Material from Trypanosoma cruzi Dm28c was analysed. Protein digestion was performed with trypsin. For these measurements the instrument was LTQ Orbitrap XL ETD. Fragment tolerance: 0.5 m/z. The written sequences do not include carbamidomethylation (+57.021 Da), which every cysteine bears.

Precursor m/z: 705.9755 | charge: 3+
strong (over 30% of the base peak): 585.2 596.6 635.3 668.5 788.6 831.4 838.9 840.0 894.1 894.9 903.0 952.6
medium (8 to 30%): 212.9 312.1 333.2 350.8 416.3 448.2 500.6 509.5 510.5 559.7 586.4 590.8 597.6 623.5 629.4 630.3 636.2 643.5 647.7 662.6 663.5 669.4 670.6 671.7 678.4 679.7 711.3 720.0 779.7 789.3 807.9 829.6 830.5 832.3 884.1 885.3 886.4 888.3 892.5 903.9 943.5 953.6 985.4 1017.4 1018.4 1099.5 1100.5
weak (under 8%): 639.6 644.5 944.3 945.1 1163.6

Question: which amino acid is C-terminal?
Arginine (R).

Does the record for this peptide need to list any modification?
Yes. To report: acetylation on the N-terminus.

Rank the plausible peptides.
1. [Acetyl]-AVVQTHCFNWMDHDGTR (prob. 0.99)

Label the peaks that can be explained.
838.9 = y13 2+ | 952.6 = y15 2+ | 635.3 = y15 3+ | 788.6 = y12 2+ | 903.0 = y14 2+ | 585.2 = y5 | 831.4 = y7 | 668.5 = y16 3+ | 333.2 = y3 | 720.0 = y11 2+ | 509.5 = y8 2+ | 1099.5 = b9 | 643.5 = b10 2+ | 586.4 = y5 M+1 | 892.5 = b14 2+ | 448.2 = y4 | 943.5 = y15-H2O 2+ | 1017.4 = y8 | 985.4 = b8 | 832.3 = y7 M+1 | 678.4 = b6 | 350.8 = y6 2+ | 416.3 = y7 2+ | 312.1 = b3 | 1100.5 = b9 M+1 | 1018.4 = y8 M+1 | 639.6 = y10 2+

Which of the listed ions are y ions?
y3, y4, y5, y6, y7, y8, y10, y11, y12, y13, y14, y15 and y16.

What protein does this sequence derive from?
Uncharacterized protein (TCDM_05339, V5AZ24), residues 2 to 18.

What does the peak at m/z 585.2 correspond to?
Ion: y5. m/z: 585.2. Corresponds to the last 5 residues (HDGTR), charge 1+.

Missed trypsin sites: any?
There are none.